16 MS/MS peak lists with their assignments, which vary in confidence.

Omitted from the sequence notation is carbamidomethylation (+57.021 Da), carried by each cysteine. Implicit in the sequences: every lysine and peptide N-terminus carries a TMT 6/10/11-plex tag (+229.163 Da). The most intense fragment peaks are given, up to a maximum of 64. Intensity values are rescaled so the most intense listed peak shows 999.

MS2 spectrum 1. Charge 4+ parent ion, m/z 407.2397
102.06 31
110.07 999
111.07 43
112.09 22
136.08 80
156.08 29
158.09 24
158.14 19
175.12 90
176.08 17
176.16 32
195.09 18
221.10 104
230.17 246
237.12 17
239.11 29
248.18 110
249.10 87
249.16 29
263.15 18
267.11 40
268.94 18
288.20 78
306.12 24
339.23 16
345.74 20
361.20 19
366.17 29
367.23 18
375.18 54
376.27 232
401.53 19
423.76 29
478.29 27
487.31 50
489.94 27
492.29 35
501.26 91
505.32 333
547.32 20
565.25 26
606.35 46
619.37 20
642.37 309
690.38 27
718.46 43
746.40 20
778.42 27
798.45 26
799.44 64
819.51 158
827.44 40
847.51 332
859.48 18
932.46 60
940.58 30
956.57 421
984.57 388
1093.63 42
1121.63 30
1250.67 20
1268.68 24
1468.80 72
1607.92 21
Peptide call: MKEHHEK (very likely)
Annotation:
- imm(E), 102.06
- imm(H), 110.07
- imm(H) M+1, 111.07
- cleaved tag, 230.17
- int EH-CO, 239.11
- int EH-H2O, 249.10
- int EH, 267.11
- y1, 376.27
- y2-H2O, 487.31
- y2, 505.32
- y3, 642.37
- b2, 718.46
- a3, 819.51
- b3, 847.51
- a4, 956.57
- b4, 984.57
- a5, 1093.63
- b5, 1121.63
- b6, 1250.67

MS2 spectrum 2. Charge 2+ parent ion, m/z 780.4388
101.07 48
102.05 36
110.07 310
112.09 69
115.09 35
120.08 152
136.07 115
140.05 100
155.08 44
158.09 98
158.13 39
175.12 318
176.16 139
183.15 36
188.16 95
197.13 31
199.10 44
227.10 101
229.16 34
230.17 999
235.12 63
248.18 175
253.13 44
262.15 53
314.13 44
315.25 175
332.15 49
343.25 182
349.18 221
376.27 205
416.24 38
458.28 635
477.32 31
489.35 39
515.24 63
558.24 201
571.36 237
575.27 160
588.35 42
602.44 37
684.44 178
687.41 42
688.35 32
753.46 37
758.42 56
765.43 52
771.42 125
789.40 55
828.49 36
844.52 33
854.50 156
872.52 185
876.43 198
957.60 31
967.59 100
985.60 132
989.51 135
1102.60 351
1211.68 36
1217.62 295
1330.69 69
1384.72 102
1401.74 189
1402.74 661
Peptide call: IDLLSTLPESSR (near certain)
Annotation:
- imm(E), 102.05
- imm(R-NH3), 112.09
- y1-NH3, 158.09
- y1, 175.12
- int PE-CO, 199.10
- int PE, 227.10
- cleaved tag, 230.17
- y2, 262.15
- int PES, 314.13
- a1, 315.25
- y3-NH3, 332.15
- b1, 343.25
- y3, 349.18
- b2, 458.28
- y5-NH3, 558.24
- b3, 571.36
- y5, 575.27
- b4, 684.44
- y6, 688.35
- b5-H2O, 753.46
- y7, 789.40
- a6, 844.52
- b6-H2O, 854.50
- b6, 872.52
- y8, 876.43
- a7, 957.60
- b7-H2O, 967.59
- b7, 985.60
- y9, 989.51
- y10, 1102.60
- y11, 1217.62

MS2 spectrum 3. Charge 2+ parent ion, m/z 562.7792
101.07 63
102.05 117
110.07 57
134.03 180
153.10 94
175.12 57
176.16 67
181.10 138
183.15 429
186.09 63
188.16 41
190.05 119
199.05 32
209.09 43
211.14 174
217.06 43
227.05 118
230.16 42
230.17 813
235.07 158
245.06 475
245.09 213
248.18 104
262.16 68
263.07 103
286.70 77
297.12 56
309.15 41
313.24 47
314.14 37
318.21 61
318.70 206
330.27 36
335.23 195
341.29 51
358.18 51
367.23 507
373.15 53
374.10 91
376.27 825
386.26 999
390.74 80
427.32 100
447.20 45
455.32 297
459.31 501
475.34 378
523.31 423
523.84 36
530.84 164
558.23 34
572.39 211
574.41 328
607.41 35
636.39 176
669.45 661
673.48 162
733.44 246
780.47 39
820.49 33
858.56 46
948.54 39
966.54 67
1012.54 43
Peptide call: unassigned

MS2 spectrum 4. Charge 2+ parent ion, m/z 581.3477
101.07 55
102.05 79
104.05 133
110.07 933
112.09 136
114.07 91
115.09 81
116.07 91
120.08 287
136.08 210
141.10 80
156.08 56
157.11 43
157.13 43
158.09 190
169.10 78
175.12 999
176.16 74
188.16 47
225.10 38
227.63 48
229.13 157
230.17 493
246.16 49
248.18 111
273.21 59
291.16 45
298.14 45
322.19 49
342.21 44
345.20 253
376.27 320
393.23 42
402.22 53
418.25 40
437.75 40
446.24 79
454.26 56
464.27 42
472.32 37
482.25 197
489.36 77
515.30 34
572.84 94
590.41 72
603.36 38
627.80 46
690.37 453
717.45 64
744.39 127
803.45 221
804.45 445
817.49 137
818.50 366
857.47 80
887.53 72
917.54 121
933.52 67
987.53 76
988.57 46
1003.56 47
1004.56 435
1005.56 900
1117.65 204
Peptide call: DTLMLLAR (very likely)
Annotation:
- imm(M), 104.05
- imm(R-NH3), 112.09
- y1-H2O, 157.11
- y1-NH3, 158.09
- y1, 175.12
- y2-NH3, 229.13
- cleaved tag, 230.17
- y2, 246.16
- y3-NH3, 342.21
- b1, 345.20
- a2, 418.25
- b2, 446.24
- y4, 472.32
- y5, 603.36
- b4, 690.37
- b5, 803.45
- y7, 817.49

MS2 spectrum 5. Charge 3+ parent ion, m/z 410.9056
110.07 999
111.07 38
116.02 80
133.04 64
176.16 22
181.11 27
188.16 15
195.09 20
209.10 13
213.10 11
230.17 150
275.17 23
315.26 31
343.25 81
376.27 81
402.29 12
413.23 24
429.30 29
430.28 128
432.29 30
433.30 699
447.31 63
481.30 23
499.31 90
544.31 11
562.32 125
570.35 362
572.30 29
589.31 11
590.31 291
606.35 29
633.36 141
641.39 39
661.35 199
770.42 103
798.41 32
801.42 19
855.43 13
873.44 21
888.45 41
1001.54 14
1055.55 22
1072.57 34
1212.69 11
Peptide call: no peptide assigned

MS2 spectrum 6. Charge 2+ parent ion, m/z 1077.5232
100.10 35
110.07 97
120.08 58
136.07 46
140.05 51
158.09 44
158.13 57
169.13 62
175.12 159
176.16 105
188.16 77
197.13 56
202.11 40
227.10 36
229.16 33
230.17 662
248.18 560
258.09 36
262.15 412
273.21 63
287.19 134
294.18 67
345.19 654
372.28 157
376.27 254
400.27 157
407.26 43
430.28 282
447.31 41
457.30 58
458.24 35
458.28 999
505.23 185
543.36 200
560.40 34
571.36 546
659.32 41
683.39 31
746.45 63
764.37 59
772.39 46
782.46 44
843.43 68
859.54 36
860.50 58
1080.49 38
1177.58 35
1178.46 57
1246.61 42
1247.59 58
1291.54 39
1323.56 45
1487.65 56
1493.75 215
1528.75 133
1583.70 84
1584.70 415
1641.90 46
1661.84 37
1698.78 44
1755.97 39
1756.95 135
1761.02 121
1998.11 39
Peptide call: DLIPPVLSCFYDQDSR (toss-up)
Annotation:
- imm(F), 120.08
- imm(Y), 136.07
- y1-NH3, 158.09
- int PV-CO, 169.13
- y1, 175.12
- int PV, 197.13
- cleaved tag, 230.17
- y2, 262.15
- int PPV, 294.18
- b1, 345.19
- int IPPV, 407.26
- a2, 430.28
- b2, 458.28
- y4, 505.23
- a3, 543.36
- b3, 571.36
- y13, 1583.70

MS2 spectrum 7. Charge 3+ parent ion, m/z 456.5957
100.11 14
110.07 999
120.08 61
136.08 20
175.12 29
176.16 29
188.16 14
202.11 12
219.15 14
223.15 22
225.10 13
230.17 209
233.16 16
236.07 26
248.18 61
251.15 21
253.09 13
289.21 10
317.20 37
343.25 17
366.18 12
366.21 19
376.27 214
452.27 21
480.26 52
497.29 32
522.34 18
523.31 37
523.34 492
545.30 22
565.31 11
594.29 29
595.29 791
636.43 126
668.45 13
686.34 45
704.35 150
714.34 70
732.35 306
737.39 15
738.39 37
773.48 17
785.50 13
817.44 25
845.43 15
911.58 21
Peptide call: SYDHLFK (very likely)
Annotation:
- imm(H), 110.07
- imm(F), 120.08
- imm(Y), 136.08
- int HL-CO, 223.15
- int DH-CO, 225.10
- cleaved tag, 230.17
- int HL, 251.15
- int DH, 253.09
- a1, 289.21
- b1, 317.20
- int DHL, 366.18
- y1, 376.27
- a2, 452.27
- b2, 480.26
- y2, 523.34
- b3, 595.29
- y3, 636.43
- a4, 704.35
- b4-H2O, 714.34
- b4, 732.35
- y4, 773.48
- a5, 817.44
- b5, 845.43

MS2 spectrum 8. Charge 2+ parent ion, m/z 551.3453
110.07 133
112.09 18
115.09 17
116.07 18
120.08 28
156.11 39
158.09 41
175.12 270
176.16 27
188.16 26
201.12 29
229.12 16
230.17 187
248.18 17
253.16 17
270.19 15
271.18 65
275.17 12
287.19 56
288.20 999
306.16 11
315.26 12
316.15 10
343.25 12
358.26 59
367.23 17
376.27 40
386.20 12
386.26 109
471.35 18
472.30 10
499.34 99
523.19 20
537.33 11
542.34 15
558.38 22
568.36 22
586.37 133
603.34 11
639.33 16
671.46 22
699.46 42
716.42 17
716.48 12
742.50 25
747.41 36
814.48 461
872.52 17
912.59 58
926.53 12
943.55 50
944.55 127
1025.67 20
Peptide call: GVLSIDIR (very likely)
Annotation:
- imm(R-NH3), 112.09
- y1-NH3, 158.09
- y1, 175.12
- int LS, 201.12
- int ID, 229.12
- cleaved tag, 230.17
- y2-H2O, 270.19
- y2-NH3, 271.18
- b1, 287.19
- y2, 288.20
- int SID, 316.15
- a2, 358.26
- y3-NH3, 386.20
- b2, 386.26
- a3, 471.35
- b3, 499.34
- p-H2O^2, 542.34
- a4, 558.38
- b4-H2O, 568.36
- b4, 586.37
- y5, 603.34
- a5, 671.46
- b5, 699.46
- y6, 716.42
- b6, 814.48

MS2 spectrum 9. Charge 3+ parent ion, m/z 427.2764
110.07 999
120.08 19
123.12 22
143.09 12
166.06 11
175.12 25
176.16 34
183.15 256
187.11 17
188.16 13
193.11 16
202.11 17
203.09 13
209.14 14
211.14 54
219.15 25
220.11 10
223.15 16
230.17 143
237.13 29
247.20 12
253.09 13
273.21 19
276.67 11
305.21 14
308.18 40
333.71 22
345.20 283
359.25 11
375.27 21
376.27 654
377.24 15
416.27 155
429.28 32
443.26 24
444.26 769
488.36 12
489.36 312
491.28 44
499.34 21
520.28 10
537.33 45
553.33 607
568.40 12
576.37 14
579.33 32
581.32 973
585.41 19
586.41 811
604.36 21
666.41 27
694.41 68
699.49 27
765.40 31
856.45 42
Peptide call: DVHLPIK (very likely)
Annotation:
- imm(H), 110.07
- int LP-CO, 183.15
- int VH-CO, 209.14
- int LP, 211.14
- cleaved tag, 230.17
- int VH, 237.13
- b1, 345.20
- y1-NH3, 359.25
- y1, 376.27
- a2, 416.27
- b2, 444.26
- y2, 489.36
- a3, 553.33
- y3-H2O, 568.40
- b3, 581.32
- y3, 586.41
- a4, 666.41
- b4, 694.41
- y4, 699.49

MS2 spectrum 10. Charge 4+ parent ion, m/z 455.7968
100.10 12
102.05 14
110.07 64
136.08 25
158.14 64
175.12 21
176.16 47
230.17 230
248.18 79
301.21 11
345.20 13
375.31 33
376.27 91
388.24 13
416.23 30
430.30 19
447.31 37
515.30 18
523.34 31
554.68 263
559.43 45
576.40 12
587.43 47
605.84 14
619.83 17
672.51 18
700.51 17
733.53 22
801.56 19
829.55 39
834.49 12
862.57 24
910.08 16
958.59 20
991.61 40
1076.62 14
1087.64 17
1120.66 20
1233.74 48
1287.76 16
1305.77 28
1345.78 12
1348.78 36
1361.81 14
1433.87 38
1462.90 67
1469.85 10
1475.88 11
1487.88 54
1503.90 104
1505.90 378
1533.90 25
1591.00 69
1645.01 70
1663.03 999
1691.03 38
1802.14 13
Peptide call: KLEEEKK (very likely)
Annotation:
- imm(E), 102.05
- cleaved tag, 230.17
- y1, 376.27
- a1, 559.43
- b1, 587.43
- a2, 672.51
- b2, 700.51
- y2, 733.53
- a3, 801.56
- b3, 829.55
- y3, 862.57
- b4, 958.59
- y4, 991.61
- b5, 1087.64
- y5, 1120.66
- y6, 1233.74

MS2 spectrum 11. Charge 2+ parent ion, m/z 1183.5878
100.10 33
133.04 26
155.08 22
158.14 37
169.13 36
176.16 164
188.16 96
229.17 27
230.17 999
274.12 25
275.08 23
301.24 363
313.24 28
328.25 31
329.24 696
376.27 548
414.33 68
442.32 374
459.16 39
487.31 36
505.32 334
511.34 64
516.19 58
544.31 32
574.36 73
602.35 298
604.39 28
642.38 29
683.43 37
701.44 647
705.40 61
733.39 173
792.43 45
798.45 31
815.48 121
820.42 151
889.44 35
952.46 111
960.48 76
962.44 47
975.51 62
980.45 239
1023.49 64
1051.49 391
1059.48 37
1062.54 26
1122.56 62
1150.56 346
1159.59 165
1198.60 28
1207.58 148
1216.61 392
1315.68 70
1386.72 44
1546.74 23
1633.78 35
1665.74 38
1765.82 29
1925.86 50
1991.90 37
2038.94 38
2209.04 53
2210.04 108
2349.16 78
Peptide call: not identified

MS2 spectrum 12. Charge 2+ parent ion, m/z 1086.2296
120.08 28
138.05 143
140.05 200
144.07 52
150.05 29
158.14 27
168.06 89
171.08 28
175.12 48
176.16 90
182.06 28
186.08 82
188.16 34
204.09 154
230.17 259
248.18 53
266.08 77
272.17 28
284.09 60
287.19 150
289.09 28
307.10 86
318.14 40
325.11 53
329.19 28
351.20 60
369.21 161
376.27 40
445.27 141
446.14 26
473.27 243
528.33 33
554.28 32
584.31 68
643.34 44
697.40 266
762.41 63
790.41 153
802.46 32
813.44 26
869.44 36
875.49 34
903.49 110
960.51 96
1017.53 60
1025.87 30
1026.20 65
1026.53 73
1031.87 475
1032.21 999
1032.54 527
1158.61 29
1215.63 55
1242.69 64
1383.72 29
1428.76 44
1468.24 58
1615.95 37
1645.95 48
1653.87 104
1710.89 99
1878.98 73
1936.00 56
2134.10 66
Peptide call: unassigned

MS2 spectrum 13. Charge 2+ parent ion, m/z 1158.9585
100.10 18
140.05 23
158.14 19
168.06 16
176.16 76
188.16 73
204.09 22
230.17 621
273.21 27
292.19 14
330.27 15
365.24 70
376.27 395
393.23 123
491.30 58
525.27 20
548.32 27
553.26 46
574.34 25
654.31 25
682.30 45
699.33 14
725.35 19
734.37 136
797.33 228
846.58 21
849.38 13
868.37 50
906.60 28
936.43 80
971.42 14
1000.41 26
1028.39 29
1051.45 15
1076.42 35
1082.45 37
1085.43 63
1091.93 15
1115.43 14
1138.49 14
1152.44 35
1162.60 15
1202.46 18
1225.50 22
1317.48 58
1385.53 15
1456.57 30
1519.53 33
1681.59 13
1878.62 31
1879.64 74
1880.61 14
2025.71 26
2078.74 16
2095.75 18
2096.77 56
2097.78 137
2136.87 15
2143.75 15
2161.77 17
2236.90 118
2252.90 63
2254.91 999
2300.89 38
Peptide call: no confident match

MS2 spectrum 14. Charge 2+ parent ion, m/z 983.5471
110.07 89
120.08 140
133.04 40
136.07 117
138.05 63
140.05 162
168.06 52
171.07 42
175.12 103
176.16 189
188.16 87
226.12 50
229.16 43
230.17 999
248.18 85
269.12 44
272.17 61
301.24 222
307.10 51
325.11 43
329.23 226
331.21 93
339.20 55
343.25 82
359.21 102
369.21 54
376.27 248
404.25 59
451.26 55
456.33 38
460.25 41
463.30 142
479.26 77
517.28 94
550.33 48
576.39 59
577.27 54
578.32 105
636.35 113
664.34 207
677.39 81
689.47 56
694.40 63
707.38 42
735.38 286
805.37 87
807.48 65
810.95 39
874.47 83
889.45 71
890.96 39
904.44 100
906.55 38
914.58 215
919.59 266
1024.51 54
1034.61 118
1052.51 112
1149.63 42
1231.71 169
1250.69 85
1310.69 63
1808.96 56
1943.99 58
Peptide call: ETGFAPGYPQLISK (near certain)
Annotation:
- imm(F), 120.08
- imm(Y), 136.07
- int APG, 226.12
- cleaved tag, 230.17
- a1, 331.21
- int PQL, 339.20
- b1, 359.21
- y1, 376.27
- b2, 460.25
- y2, 463.30
- b3, 517.28
- y3, 576.39
- a4, 636.35
- b4, 664.34
- y4, 689.47
- a5, 707.38
- b5, 735.38
- b7, 889.45
- y6, 914.58
- a8, 1024.51
- b8, 1052.51
- y9, 1231.71

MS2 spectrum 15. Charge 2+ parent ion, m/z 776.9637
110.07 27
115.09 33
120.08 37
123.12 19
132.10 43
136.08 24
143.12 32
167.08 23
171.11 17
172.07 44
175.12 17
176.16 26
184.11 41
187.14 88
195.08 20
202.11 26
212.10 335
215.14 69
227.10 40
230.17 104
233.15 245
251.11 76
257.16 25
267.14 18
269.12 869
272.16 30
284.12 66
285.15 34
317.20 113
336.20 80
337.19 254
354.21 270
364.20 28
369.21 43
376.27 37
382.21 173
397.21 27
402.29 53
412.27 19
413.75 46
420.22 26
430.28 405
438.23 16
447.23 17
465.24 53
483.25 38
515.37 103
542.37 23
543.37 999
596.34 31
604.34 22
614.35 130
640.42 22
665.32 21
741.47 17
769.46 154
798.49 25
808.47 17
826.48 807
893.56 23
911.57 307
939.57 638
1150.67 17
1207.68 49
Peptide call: SLLPEGIPNGITI (near certain)
Annotation:
- y1, 132.10
- int GI-CO, 143.12
- int GI, 171.11
- int NG, 172.07
- int PN-CO, 184.11
- int PN, 212.10
- y2-H2O, 215.14
- int PE, 227.10
- cleaved tag, 230.17
- y2, 233.15
- int PNG, 269.12
- int GIT, 272.16
- int PEG, 284.12
- int NGI, 285.15
- b1, 317.20
- int GIPN, 382.21
- int LPEG, 397.21
- a2, 402.29
- b2-H2O, 412.27
- b2, 430.28
- int PNGIT, 483.25
- a3, 515.37
- b3, 543.37
- y6-H2O, 596.34
- y6, 614.35
- b4, 640.42
- a5, 741.47
- b5, 769.46
- a6, 798.49
- b6-H2O, 808.47
- b6, 826.48
- a7, 911.57
- b7, 939.57
- b9, 1150.67
- b10, 1207.68

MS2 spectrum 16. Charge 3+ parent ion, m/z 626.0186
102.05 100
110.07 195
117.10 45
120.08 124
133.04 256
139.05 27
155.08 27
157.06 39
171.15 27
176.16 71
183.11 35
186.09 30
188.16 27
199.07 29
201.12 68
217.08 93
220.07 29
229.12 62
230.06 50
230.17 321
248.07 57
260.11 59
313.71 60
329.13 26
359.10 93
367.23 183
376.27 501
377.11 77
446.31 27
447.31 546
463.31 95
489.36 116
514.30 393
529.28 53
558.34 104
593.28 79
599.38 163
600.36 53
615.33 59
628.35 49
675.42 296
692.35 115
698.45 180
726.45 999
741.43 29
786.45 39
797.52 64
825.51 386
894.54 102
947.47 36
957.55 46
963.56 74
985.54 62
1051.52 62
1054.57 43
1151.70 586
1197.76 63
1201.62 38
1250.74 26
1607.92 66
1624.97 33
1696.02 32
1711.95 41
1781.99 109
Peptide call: HFLVVCSEVEAK (very likely)
Annotation:
- imm(E), 102.05
- imm(H), 110.07
- imm(F), 120.08
- imm(C(cam)), 133.04
- int SE-H2O, 199.07
- int EV-CO, 201.12
- int SE, 217.08
- int CS-CO, 220.07
- int EV, 229.12
- int CS-H2O, 230.06
- cleaved tag, 230.17
- int CS, 248.07
- int VC, 260.11
- int CSE-H2O, 359.10
- b1, 367.23
- y1, 376.27
- int CSE, 377.11
- y2, 447.31
- b2, 514.30
- y3-H2O, 558.34
- a3, 599.38
- y4, 675.42
- a4, 698.45
- b4, 726.45
- y5-H2O, 786.45
- a5, 797.52
- b5, 825.51
- a6, 957.55
- b6, 985.54
- y7, 1051.52
- b7-H2O, 1054.57
- b8, 1201.62

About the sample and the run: The sample was prepared from Nematostella vectensis. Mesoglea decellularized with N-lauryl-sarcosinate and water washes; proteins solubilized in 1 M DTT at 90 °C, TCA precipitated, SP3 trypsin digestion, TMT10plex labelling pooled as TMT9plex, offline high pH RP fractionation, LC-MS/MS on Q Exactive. The digest was prepared with trypsin. The mass spectrometer was Q Exactive.